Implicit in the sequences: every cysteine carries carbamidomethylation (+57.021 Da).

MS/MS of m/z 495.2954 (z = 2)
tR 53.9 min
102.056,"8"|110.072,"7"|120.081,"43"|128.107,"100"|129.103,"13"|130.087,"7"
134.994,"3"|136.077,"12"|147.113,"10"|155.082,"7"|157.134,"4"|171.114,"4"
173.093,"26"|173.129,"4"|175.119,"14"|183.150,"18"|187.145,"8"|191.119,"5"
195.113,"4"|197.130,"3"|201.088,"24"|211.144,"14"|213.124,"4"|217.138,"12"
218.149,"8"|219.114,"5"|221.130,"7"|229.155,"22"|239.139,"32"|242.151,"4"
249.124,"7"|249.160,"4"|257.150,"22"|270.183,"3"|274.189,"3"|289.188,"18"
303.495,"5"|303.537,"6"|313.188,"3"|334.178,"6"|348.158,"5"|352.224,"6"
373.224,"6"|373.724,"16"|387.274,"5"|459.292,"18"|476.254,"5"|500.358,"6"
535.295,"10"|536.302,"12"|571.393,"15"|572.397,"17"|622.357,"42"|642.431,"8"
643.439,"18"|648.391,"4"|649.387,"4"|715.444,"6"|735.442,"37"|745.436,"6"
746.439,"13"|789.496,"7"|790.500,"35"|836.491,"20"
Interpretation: AEFAAILVR [0.35]; else AEFAAIIVR [0.30]; else AEFAALLVR [0.30]
Assigned peaks (top candidate): 102.06 = immonium E; 120.08 = immonium F; 173.09 = a2; 175.12 = y1; 201.09 = b2; 274.19 = y2; 348.16 = b3; 387.27 = y3; 500.36 = y4; 571.39 = y5; 642.43 = y6; 789.50 = y7

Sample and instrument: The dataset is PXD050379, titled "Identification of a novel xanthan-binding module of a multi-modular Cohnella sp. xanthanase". The sample material stems from Cohnella sp. Culture supernatants in LDS buffer, short NuPAGE run, in-gel trypsin digestion; nanoLC C18 110 min gradient on Q Exactive HF-X, positive DDA HCD; MaxQuant LFQ. Recorded for this sample: strain: 56 VKM B-36720; genome: JAZDQE000000000; material: culture supernatant (secretome); extract: in-gel tryptic digest. Protease: trypsin. MS2 fragmentation method: HCD.